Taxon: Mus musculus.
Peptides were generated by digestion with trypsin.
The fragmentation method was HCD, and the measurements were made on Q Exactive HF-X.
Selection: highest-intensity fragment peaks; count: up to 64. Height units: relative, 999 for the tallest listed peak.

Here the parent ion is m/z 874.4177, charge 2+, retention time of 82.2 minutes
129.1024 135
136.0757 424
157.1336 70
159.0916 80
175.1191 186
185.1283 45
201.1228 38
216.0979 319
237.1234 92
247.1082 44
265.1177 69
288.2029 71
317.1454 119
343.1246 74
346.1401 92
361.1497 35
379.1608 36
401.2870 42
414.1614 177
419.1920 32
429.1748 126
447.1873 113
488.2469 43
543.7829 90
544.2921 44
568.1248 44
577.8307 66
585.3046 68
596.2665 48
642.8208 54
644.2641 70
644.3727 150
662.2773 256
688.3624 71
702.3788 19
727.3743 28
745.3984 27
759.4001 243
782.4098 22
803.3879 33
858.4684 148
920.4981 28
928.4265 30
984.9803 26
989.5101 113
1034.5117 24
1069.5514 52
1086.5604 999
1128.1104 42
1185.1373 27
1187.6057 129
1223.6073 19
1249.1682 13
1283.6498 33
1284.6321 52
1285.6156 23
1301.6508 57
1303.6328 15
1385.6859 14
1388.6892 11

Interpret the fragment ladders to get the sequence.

Charge 2+ and m/z 874.4177 put the neutral mass of the precursor at 1746.821 Da.

y series read C-terminus first; origin at water plus a proton (19.018):
y1 175.1191: +156.1013 = R
y2 288.2029: +113.0838 = L/I
y3 401.2870: +113.0841 = L/I
y5 644.3727: +243.0857 = a gap (could be D + Q, or E + N, or G + W, in either order)
y6 759.4001: +115.0274 = D
y7 858.4684: +99.0683 = V
y8 989.5101: +131.0417 = M
y9 1086.5604: +97.0503 = P
y10 1187.6057: +101.0453 = T
y11 1301.6508: +114.0451 = N
MH+ - last y ion: 446.18 = a gap of unknown composition

b-ion series, N-terminus onward, starting at 1.007 (a proton):
b 346.1401: +345.1328 = a gap of unknown composition
b 447.1873: +101.0472 = T
b 662.2773: +215.0900 = a gap (could be N + T, or Q + S, in either order)

These steps get as far as [345.1328]TNTPMVD[243.0857]LLR, leaving the gaps open. Read L as L or I.

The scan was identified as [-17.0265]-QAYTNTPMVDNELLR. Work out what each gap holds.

The gap of 345.1328 is [-17.0265]-QAY, calculated 345.132.
The gap of 243.0857 is NE, calculated 243.086.
The whole peptide comes to 1746.825 Da, against 1746.821 measured.

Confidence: firm
Marked peaks:
- 136.0757: Y immonium
- 175.1191: y1
- 216.0979: int. TN
- 237.1234: int. YT-CO
- 247.1082: int. YT-H2O
- 265.1177: int. YT
- 288.2029: y2
- 317.1454: int. TNT
- 346.1401: b3
- 361.1497: int. YTN-H2O
- 379.1608: int. YTN
- 401.2870: y3
- 419.1920: a4
- 429.1748: b4-H2O
- 447.1873: b4
- 543.7829: y9(2+)
- 585.3046: y10-H2O(2+)
- 642.8208: y11-NH3(2+)
- 644.2641: b6-H2O
- 644.3727: y5
- 662.2773: b6
- 759.4001: y6
- 858.4684: y7
- 989.5101: y8
- 1086.5604: y9
- 1187.6057: y10
- 1283.6498: y11-H2O
- 1284.6321: y11-NH3
- 1301.6508: y11